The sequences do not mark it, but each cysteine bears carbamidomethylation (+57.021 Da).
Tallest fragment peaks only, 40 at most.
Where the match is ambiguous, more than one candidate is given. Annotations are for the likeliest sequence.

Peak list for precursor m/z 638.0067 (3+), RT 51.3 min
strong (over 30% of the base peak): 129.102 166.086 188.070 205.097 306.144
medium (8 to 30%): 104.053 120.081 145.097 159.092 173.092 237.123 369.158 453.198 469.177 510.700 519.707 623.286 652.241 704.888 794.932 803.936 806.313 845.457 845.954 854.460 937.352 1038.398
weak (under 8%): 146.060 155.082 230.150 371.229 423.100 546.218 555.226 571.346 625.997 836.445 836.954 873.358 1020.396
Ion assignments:
mz,ion
159.092,immonium W
205.097,y1
306.144,y2
371.229,b3
453.198,internal PPEE
571.346,b5
704.888,b12(2+)
794.932,b14-18(2+)
803.936,b14(2+)
845.457,b15-18(2+)
845.954,b15-17(2+)
854.460,b15(2+)
Call: KLETVKEKPPEEPTTW
Certainty: 0.90
PTMs: none
Molecular formula: C87H138N20O28
Calculated mass: 1910.9989 Da
Precursor error: -0.4 ppm
Intensity explained: 35%
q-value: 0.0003
Protein match: WD repeat domain phosphoinositide-interacting protein 2 (WIPI2, Q9Y4P8)
Protein positions: 276-291
Organism: Homo sapiens

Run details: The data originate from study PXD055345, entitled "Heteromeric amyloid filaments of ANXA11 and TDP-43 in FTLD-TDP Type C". Origin (species): Homo sapiens. Experimental condition: material: prefrontal cortex, sarkosyl-insoluble filament extract; clinical group: FTLD-TDP type C; extract: sarkosyl-insoluble, chymotrypsin digest; fraction: 1. enzyme=chymotrypsin. Measured on Q Exactive Plus (HCD).